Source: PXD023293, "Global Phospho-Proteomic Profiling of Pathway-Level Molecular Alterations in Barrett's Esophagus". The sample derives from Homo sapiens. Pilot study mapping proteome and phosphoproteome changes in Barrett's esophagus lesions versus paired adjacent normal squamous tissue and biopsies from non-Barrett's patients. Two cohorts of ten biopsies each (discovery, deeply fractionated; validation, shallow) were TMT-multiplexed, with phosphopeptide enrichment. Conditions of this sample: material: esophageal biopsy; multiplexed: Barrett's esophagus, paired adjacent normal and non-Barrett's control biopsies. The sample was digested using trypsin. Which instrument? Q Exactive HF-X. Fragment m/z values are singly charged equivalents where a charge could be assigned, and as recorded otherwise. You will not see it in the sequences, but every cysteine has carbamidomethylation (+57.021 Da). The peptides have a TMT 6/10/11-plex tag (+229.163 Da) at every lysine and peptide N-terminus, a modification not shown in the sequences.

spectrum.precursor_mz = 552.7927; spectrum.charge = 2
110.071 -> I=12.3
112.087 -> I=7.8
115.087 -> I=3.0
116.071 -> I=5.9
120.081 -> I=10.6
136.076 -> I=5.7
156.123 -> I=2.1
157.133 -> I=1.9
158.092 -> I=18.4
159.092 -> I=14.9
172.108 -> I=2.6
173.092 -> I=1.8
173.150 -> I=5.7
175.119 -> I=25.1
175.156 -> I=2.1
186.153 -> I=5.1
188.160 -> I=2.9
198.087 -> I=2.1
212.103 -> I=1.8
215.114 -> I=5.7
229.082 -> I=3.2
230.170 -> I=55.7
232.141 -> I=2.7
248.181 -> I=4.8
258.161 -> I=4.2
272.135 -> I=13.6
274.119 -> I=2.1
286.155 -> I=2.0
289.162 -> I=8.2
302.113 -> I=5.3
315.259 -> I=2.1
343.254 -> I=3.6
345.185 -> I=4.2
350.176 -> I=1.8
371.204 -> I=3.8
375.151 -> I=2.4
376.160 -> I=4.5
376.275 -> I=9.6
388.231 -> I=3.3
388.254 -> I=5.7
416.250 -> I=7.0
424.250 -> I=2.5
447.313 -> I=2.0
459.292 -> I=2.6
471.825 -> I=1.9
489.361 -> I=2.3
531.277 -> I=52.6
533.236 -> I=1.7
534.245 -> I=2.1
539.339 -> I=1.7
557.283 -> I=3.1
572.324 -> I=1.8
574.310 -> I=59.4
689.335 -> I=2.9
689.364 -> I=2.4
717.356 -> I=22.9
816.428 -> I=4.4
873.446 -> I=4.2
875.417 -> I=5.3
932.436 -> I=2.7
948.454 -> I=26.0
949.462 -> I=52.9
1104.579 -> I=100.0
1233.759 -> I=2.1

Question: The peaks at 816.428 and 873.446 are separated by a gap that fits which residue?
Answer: A difference of 57.018 is observed; it matches glycine (G), residue mass 57.021.

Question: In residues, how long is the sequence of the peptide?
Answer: A total of 7 residues.

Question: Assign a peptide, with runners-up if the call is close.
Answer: WDWVGGR (firm)

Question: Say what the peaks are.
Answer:
175.119: y1
232.141: y2
289.162: y3
388.231: y4
574.310: y5
689.335: y6
416.250: b1
531.277: b2
717.356: b3
816.428: b4
873.446: b5
158.092: y1-NH3
215.114: y2-NH3
272.135: y3-NH3
371.204: y4-NH3
557.283: y5-NH3
388.254: a1
689.364: a3
1104.579: parent
258.161: int(WV-CO)
274.119: int(DW-CO)
286.155: int(WV)
302.113: int(DW)
112.087: R-NH3 immonium
159.092: W immonium
230.170: whole tag

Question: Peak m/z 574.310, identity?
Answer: m/z 574.310 is due to y5, that is, the last 5 residues (WVGGR), charge 1+.

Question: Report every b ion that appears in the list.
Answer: b1, b2, b3, b4 and b5.

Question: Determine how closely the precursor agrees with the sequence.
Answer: Theory gives m/z 552.7930; the error is then -0.6 ppm.

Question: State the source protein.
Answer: Glucose-6-phosphate isomerase (GPI, P06744), residues 267 to 273.